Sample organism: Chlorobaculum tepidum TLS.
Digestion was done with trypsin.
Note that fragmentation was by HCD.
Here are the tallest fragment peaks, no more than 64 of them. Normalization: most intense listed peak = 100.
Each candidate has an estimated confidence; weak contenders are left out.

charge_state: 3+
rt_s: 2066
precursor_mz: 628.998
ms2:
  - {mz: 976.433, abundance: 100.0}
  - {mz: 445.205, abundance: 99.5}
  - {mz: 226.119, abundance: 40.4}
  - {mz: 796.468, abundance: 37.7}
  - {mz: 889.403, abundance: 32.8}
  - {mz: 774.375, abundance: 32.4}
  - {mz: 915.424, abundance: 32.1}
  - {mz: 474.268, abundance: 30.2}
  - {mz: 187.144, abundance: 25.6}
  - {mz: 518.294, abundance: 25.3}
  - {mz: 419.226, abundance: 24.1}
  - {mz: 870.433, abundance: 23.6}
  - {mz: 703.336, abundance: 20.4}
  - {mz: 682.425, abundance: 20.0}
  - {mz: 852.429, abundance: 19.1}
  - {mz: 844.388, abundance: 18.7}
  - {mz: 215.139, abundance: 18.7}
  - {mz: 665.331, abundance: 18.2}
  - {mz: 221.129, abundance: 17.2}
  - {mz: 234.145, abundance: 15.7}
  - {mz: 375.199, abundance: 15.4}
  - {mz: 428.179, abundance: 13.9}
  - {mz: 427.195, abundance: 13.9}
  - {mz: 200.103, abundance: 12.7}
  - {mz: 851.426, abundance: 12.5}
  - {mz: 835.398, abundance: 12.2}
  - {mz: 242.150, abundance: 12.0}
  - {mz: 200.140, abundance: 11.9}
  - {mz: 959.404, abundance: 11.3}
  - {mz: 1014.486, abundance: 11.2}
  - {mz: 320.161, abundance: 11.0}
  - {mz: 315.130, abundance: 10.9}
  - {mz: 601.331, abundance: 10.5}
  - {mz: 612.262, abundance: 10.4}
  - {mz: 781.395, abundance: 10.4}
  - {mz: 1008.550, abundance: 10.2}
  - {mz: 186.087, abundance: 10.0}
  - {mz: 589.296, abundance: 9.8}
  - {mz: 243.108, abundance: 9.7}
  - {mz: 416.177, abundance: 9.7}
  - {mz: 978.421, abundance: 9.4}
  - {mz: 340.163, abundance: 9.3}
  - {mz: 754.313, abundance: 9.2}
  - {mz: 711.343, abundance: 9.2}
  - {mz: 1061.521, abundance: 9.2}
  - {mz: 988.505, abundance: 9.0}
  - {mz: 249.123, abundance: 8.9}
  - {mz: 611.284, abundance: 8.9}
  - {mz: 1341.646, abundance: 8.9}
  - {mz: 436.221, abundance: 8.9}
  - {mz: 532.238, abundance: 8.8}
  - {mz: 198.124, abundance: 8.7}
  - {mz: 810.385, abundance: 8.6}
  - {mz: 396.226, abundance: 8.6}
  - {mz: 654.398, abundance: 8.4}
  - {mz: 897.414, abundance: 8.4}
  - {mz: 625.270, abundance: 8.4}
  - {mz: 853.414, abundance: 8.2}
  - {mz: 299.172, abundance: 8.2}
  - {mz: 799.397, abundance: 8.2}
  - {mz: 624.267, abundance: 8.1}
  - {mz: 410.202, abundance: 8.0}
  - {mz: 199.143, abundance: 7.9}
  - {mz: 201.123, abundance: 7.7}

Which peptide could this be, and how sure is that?
1. AAIKGLQNISDANDVAER (prob. 99%)

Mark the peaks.
299.172 is int(GLQ), 375.199 is y3+, 445.205 is y8++, 474.268 is y4+, 589.296 is y5+, 682.425 is b7+, 703.336 is y6+, 774.375 is y7+, 796.468 is b8+, 889.403 is y8+, 959.404 is y9-NH3+, 976.433 is y9+

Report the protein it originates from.
Small ribosomal subunit protein uS5 (rpsE, Q8KAI8), residues 144 to 161.

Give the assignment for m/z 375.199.
At m/z 375.199: y3+, corresponding to the last 3 residues (AER), charge 1+.